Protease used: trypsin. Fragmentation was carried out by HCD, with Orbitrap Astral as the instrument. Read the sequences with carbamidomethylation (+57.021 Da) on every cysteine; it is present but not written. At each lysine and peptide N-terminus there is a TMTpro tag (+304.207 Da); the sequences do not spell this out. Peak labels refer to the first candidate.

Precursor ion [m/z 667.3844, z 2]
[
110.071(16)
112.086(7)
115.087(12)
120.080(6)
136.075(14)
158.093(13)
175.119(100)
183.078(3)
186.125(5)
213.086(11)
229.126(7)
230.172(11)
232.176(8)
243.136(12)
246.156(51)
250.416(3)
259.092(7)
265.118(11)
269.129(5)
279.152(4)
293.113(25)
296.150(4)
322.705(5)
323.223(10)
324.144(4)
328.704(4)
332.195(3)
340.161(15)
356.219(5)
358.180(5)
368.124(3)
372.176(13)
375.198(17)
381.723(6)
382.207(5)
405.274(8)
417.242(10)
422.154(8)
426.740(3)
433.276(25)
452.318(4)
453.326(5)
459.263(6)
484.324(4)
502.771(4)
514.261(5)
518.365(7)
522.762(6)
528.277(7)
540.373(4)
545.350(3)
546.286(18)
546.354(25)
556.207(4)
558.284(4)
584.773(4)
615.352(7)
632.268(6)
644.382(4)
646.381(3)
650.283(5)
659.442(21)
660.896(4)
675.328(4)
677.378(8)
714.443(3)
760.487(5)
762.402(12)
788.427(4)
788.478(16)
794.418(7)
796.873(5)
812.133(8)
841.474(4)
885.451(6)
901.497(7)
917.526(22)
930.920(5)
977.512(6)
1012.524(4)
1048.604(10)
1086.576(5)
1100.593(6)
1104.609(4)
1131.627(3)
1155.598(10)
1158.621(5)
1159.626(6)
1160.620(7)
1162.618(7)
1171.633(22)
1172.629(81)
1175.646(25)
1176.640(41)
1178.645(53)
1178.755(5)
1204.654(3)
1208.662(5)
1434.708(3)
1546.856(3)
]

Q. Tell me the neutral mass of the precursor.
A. 1332.754 Da, found by subtracting 1.00728 from the m/z and multiplying the difference by 2.

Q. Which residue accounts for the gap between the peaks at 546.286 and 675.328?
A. Peak-to-peak difference 129.042; matches glutamate (E), residue mass 129.043.

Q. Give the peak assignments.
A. y1 +R (175.12); y3 +LE (417.24); y4 +E (546.29); y5 +E (675.33); y6 +L (788.43); y7 +L (901.50); b1 +Q (433.28); b2 +L (546.35); b3 +L (659.44); b4 +E (788.48); b5 +E (917.53); y1-NH3 (158.09); y4-H2O (528.28); a1 (405.27); a2 (518.37); a4 (760.49); internal LLE (356.22); internal LEE (372.18); R-NH3 immonium (112.09)

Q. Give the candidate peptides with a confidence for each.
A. QLLEELER
Reliability: almost certain
Alternatives: none in contention

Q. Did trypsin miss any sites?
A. No missed cleavages.